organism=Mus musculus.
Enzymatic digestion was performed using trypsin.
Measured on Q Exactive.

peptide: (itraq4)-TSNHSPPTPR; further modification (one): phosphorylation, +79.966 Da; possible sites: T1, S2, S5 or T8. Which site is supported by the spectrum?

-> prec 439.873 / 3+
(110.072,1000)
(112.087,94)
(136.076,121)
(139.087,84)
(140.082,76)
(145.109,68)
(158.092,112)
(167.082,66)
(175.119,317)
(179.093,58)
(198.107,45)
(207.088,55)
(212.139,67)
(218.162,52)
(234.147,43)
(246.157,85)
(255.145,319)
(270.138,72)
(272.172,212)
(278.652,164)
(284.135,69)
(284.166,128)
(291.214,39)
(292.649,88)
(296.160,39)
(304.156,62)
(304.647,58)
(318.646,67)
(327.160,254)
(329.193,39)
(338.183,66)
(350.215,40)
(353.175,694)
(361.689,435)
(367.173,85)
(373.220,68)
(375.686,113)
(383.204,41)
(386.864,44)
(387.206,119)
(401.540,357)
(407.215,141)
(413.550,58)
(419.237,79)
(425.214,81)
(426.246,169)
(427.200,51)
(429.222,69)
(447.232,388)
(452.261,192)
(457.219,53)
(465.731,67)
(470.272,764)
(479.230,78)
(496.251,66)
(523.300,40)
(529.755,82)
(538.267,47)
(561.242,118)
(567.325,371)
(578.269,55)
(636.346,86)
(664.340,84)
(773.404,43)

The modification lies on S5, hence (itraq4)-TSNHS(ph)PPTPR. b(4)²⁺ at 292.649 and b(3) at 447.232 can be matched with the modification on S5, but not with it on S2. For y(5)²⁺ at 284.166, y(4) at 470.272 and y(5) at 567.325, S5 gives a match and placement on T8 gives none. b(1) at 246.157, b(4)²⁺ at 292.649 and b(3) at 447.232 can be matched with the modification on S5, but not with it on T1.

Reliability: very high, 99%
Interpreted peaks: imm(H) (110.072); imm(R-NH3) (112.087); cleaved tag (145.109); y(1)-NH3 (158.092); y(1) (175.119); a(1) (218.162); b(1) (246.157); y(2)-NH3 (255.145); y(2) (272.172); b(4)-NH3²⁺ (284.135); y(5)²⁺ (284.166); b(4)²⁺ (292.649); int(PPT) (296.160); b(5)-H3PO4²⁺ (327.160); y(3) (373.220); b(6)-H3PO4²⁺ (375.686); y(7)-H3PO4²⁺ (387.206); precursor-H3PO4³⁺ (407.215); a(3) (419.237); b(3)-H2O (429.222); b(3) (447.232); y(4)-H2O (452.261); y(4) (470.272); y(5) (567.325); y(6)-H3PO4 (636.346); y(7)-H3PO4 (773.404)